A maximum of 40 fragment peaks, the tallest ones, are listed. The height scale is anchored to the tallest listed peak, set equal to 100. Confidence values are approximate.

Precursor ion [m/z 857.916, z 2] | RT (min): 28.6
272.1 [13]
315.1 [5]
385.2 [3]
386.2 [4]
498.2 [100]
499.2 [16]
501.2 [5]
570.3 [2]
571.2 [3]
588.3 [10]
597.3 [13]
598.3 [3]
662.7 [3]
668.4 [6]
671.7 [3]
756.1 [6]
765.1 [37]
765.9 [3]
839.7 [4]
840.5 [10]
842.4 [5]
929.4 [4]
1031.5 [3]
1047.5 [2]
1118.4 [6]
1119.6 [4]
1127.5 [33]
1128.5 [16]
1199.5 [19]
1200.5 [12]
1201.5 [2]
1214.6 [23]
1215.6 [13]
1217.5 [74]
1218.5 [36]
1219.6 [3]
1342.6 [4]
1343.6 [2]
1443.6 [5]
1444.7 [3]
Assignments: 272.1 = y2, 498.2 = y4, 597.3 = y5, 842.4 = y7, 929.4 = y8, 1127.5 = y10, 1214.6 = y11, 1342.6 = y12, 765.1 = y13²⁺, 501.2 = b4, 588.3 = b5, 1047.5 = b9, 1118.4 = b10, 1217.5 = b11, 1443.6 = b13, 570.3 = b5-H2O, 571.2 = b5-NH3, 1199.5 = b11-H2O, 499.2 = y4 iso1, 598.3 = y5 iso1, 1119.6 = b10 iso1, 1128.5 = y10 iso1, 1215.6 = y11 iso1, 1218.5 = b11 iso1, 1343.6 = y12 iso1, 1444.7 = b13 iso1
Proposed sequence: SVWQSPTSC(pam)AVPEPR
Chance of being right: 75%
Other contenders: n/a
Measured neutral mass: 1713.817 Da

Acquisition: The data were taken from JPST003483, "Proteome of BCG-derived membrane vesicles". Source organism: Mycobacterium tuberculosis variant bovis BCG. Conditions of this sample: strain: BCG; material: membrane vesicles; extract: SDS-PAGE in-gel tryptic digest. Digested with trypsin. The measurements were made on LTQ Orbitrap Velos Pro. Fragments were measured at unit resolution, so match them within 0.5 m/z.